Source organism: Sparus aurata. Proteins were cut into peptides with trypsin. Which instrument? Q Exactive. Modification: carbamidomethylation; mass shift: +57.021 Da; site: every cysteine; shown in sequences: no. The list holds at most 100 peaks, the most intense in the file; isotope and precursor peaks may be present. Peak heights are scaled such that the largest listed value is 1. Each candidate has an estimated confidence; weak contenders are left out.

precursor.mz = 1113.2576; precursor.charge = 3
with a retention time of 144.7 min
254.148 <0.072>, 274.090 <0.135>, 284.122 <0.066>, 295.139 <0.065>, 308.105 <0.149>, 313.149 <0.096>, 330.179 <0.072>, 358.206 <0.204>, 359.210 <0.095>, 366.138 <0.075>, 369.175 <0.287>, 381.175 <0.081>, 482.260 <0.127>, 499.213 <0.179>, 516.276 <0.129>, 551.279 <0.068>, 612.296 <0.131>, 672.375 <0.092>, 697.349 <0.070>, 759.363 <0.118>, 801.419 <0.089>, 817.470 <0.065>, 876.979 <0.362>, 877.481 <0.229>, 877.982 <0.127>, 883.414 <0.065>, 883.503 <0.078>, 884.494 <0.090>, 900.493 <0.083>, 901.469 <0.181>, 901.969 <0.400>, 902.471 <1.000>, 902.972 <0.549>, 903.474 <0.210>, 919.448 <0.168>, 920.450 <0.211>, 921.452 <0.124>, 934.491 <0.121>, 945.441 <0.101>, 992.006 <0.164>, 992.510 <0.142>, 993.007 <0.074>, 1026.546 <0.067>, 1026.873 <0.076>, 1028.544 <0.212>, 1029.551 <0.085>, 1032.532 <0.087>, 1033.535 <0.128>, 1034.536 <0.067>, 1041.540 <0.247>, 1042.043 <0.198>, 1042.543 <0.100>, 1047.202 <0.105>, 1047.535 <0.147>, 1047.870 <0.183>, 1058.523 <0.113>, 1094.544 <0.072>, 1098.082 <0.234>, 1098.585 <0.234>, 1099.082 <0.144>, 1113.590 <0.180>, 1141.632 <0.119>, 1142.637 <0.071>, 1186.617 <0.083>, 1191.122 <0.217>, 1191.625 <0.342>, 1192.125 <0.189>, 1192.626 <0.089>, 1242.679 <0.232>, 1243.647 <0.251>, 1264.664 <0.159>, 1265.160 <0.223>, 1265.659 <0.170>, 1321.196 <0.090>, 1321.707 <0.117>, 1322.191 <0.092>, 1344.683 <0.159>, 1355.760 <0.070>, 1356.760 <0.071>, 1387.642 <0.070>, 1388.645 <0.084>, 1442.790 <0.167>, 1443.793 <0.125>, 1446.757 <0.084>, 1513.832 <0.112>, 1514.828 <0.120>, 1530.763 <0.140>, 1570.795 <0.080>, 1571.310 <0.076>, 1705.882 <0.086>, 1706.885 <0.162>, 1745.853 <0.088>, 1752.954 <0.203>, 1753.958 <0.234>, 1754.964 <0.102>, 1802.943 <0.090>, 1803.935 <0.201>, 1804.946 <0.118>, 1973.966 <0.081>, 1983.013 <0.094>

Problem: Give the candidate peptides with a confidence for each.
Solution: {"VVPTNGELFWLVDDPAAASLTIQVERPGSGAK": "almost certain"}

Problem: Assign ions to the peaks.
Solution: int(DPA) at 284.12 | int(PTN-18) at 295.14 | int(PTN) at 313.15 | int(PTNGE) at 499.21 | y(6) at 516.28 | b(6)-17 at 551.28 | int(PTNGEL) at 612.30 | y(7) at 672.38 | b(7) at 697.35 | y(8) at 801.42 | y(18)^2 at 876.98 | y(18)^2 isotope at 877.48 | y(18)^2 2nd isotope at 877.98 | y(9) at 900.49 | y(19)^2 at 934.49 | y(20)^2 at 992.01 | y(20)^2 isotope at 992.51 | y(20)^2 2nd isotope at 993.01 | y(10) at 1028.54 | y(10) isotope at 1029.55 | y(21)-18^2 at 1032.53 | y(21)^2 at 1041.54 | y(21)^2 isotope at 1042.04 | y(21)^2 2nd isotope at 1042.54 | y(30)^3 at 1047.20 | y(30)^3 isotope at 1047.54 | y(30)^3 2nd isotope at 1047.87 | y(22)^2 at 1098.08 | y(22)^2 isotope at 1098.59 | y(22)^2 2nd isotope at 1099.08 | y(11) at 1141.63 | y(11) isotope at 1142.64 | y(23)^2 at 1191.12 | y(23)^2 isotope at 1191.63 | y(23)^2 2nd isotope at 1192.13 | y(23)^2 3rd isotope at 1192.63 | y(12) at 1242.68 | y(24)^2 at 1264.66 | y(24)^2 isotope at 1265.16 | y(24)^2 2nd isotope at 1265.66 | y(25)^2 at 1321.20 | y(25)^2 isotope at 1321.71 | y(13) at 1355.76 | y(13) isotope at 1356.76 | y(14) at 1442.79 | y(14) isotope at 1443.79 | y(15) at 1513.83 | y(15) isotope at 1514.83 | y(18) at 1752.95 | y(18) isotope at 1753.96 | y(18) 2nd isotope at 1754.96